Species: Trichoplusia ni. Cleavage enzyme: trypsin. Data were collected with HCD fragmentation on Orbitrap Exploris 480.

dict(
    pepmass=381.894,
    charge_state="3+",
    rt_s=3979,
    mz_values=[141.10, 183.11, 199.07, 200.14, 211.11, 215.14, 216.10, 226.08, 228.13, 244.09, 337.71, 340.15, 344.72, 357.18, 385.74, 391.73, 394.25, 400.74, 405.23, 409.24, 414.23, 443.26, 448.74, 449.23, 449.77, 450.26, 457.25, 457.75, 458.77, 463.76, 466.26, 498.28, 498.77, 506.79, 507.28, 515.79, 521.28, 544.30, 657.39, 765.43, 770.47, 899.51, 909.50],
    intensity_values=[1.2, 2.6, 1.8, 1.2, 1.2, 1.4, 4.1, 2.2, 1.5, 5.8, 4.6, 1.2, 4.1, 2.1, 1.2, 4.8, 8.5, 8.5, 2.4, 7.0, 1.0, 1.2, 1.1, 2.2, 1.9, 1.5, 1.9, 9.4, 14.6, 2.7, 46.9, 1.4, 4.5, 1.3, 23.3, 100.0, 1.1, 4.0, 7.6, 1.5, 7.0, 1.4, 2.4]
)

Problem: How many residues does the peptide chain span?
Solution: Number of residues: 9.

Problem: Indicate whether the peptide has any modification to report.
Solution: No.

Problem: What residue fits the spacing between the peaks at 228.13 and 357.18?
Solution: Observed 129.05, residue mass 129.04, matched to glutamate (E).

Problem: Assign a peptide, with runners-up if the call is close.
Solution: {"INELLRRMV": 0.99}

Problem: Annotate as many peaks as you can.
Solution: {"y3": 405.23, "y5++": 337.71, "y6++": 394.25, "y7++": 458.77, "y8++": 515.79, "b2": 228.13, "b3": 357.18, "y4-NH3": 544.30, "y5-NH3": 657.39, "y6-NH3": 770.47, "y6-NH3++": 385.74, "y7-NH3": 899.51, "y7-H2O++": 449.77, "y7-NH3++": 450.26, "y8-H2O++": 506.79, "y8-NH3++": 507.28, "b2-NH3": 211.11, "b3-NH3": 340.15, "a2": 200.14, "internal NE-CO": 216.10, "internal NE-H2O": 226.08, "internal NE": 244.09}

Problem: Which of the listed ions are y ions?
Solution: y3, y5, y6, y7 and y8.

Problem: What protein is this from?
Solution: Large ribosomal subunit protein uL30 (LOC113494180, A0A7E5VIM2), residues 254 to 262.